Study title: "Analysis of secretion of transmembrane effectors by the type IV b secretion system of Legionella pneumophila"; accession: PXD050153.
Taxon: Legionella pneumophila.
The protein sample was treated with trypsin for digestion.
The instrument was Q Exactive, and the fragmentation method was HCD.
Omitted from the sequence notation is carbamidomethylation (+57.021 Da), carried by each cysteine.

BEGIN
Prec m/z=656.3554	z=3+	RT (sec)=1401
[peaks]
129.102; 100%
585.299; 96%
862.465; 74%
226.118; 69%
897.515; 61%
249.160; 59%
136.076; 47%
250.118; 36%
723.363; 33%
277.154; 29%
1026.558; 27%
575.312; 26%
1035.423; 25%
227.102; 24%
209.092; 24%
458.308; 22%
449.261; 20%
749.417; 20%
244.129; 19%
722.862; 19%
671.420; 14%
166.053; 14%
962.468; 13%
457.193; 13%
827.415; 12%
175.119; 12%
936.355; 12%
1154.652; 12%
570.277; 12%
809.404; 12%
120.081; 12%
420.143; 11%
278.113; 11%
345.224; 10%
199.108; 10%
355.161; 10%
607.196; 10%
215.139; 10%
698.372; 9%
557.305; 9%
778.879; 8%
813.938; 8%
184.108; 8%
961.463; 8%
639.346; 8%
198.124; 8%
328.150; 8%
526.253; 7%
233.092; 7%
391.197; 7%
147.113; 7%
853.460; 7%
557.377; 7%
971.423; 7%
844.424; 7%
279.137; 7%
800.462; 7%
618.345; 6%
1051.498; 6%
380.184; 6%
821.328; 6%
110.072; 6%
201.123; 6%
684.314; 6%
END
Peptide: DKPETELKQ(deam)PENVIAVR
Match confidence: 99%
PTMs: deamidation on Q9 | Chemical formula: C85H143N23O30 | Calculated mass: 1966.0371 Da | Error: +3.7 ppm | Share of listed intensity explained: 39% | Bond coverage: 12 of 16 | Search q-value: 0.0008 | Precursor neutral mass: 1966.044 Da
Peak identities:
* 175.119 = y1
* 345.224 = y3
* 458.308 = y4
* 557.377 = y5
* 671.420 = y6
* 800.462 = y7
* 897.515 = y8
* 449.261 = y8^2+
* 1026.558 = y9
* 1154.652 = y10
* 749.417 = y13^2+
* 813.938 = y14^2+
* 862.465 = y15^2+
* 575.312 = y15^3+
* 244.129 = b2
* 853.460 = y15-H2O^2+
* 226.118 = b2-H2O
* 227.102 = b2-NH3
* 328.150 = PET internal
* 457.193 = PETE internal
* 570.277 = PETEL internal
* 698.372 = PETELK internal